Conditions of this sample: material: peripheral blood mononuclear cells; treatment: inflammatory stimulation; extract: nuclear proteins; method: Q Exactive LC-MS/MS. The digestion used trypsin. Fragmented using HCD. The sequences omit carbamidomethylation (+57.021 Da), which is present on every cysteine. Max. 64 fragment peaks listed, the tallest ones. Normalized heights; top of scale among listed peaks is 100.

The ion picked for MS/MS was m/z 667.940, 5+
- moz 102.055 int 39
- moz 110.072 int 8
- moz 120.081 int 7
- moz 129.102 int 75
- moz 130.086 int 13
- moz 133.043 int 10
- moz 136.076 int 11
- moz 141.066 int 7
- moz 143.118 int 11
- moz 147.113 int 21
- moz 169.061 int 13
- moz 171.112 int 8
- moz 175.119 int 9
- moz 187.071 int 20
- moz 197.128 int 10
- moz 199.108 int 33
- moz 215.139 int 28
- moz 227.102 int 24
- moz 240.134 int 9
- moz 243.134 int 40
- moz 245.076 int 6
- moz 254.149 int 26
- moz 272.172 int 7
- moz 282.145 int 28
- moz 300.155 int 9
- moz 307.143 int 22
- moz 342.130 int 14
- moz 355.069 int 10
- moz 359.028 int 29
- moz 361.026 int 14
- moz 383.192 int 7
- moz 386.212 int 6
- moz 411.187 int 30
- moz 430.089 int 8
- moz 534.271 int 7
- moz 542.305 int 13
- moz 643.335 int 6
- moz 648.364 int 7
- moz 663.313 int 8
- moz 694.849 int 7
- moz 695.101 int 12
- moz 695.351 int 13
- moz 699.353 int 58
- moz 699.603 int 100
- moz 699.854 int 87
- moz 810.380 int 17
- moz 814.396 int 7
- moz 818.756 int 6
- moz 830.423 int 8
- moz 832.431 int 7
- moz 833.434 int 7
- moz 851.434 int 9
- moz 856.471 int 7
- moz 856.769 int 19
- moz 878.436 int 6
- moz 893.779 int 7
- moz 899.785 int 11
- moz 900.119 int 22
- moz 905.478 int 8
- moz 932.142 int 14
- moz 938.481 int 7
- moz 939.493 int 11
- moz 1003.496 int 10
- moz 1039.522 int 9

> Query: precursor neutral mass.
Evaluating 5 × (m/z − 1.00728) gives 3334.664 Da.

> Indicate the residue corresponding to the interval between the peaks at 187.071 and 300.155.
Gap 113.084: leucine or isoleucine (L/I), residue mass 113.084.

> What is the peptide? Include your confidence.
1) EGLELPEDEEEKKKQEEKKTKFENLCK: almost certain, 99%

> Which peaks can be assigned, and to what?
147.113: y1, 307.143: y2, 534.271: y4, 663.313: y5, 810.380: y6, 938.481: y7, 1039.522: y8, 648.364: y10++, 905.478: y14++, 856.769: y20+++, 899.785: y21+++, 932.142: y22+++, 187.071: b2, 300.155: b3, 129.102: y1-H2O, 130.086: y1-NH3, 832.431: y13-H2O++, 169.061: b2-H2O, 282.145: b3-H2O, 411.187: b4-H2O, 102.055: a1, 342.130: internal PED, 120.081: immonium F, 133.043: immonium C(cam), 900.119: y21+++ 13C

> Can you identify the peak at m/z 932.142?
The peak at m/z 932.142 belongs to y22+++, i.e. the last 22 residues (PEDEEEKKKQEEKKTKFENLCK), charge 3+.

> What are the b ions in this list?
b2 and b3.

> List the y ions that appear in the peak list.
y1, y2, y4, y5, y6, y7, y8, y10, y14, y20, y21 and y22.